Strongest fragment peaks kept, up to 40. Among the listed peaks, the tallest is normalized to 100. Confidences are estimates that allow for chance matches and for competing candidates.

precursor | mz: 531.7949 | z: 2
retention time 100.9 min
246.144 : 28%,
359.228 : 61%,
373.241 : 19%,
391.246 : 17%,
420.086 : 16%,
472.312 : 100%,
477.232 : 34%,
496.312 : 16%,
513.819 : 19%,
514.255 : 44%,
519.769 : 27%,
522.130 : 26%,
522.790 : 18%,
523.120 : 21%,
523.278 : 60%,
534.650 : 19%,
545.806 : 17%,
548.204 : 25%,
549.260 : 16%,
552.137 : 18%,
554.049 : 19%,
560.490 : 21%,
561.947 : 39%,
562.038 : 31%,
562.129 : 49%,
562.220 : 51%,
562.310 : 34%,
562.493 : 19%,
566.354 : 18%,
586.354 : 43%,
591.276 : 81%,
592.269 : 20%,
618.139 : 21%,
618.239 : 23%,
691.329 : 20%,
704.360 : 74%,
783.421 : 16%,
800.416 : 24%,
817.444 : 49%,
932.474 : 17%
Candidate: SEFLNLIGGL (90%)
Modified residues: none
Formula: C49H79N11O15
Source protein: Protein S100-A11 (S100A11, P31949)
Location: 78-87
Observed mass: 1061.575 Da
Assignments: y5 at 472.31, b5 at 591.28, b6 at 704.36, y4 at 359.23, parent-NH3++ at 523.28, b7 at 817.44, y6 at 586.35, b4 at 477.23, y3 at 246.14, b7-NH3 at 800.42, parent-H2O++ at 522.79

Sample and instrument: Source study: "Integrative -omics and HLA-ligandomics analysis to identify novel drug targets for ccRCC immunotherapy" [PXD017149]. Source species: Homo sapiens. The sample: material: tumor tissue; clinical group: clear cell renal cell carcinoma; extract: HLA class I peptides (W6/32 immunoprecipitation). No protease was used to prepare these peptides. Acquisition details: instrument LTQ Orbitrap, fragmentation CID.